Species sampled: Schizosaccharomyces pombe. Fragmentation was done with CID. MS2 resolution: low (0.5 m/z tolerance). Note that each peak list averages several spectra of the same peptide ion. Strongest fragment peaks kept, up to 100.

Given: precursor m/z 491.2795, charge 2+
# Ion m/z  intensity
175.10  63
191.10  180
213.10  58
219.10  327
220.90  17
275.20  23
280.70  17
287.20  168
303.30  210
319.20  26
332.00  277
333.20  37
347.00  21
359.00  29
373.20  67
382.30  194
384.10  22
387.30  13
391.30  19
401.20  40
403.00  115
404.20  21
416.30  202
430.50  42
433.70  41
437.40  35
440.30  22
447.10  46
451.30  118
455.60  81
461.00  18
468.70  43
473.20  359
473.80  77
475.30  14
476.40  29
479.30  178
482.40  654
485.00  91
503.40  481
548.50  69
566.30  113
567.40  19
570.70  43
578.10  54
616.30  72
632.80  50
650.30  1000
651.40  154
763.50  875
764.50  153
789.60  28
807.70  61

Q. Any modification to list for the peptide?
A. None to report.

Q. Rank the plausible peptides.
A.
1. AFLFSLQR (confidence 99%)

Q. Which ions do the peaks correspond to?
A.
- y1, 175.10
- a2, 191.10
- b2, 219.10
- y2, 303.30
- y6^2, 382.30
- y3, 416.30
- a4, 451.30
- b4, 479.30
- parent-H2O^2, 482.40
- y4, 503.40
- b5, 566.30
- b5 iso1, 567.40
- y5, 650.30
- y5 iso1, 651.40
- y6, 763.50
- y6 iso1, 764.50

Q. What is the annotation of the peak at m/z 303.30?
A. The peak at m/z 303.30 is the ion y2, which here means the last 2 residues (QR), charge 1+.

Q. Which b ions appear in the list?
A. b2, b4 and b5.

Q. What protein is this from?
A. Uncharacterized protein C409.16c (SPBC409.16c, Q9UUA8), residues 32 to 39.